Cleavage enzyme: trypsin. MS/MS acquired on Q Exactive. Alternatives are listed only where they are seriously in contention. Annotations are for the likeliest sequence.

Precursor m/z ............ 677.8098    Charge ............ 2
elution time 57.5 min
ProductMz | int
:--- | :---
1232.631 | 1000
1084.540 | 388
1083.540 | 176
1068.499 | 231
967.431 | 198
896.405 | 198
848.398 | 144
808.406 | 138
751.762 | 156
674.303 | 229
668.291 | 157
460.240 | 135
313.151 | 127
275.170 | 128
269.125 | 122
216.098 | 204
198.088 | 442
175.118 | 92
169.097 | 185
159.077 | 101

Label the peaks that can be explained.
198.09  b3-H2O
216.10  b3
269.13  b4-H2O
275.17  y2
668.29  y5
896.41  y7
967.43  y8
1068.50  y9

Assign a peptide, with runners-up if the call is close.
GASATALDYDDQK [firm]

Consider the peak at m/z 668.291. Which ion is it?
m/z: 668.291 | Ion: y5 | Description: the last 5 residues (YDDQK), charge 1+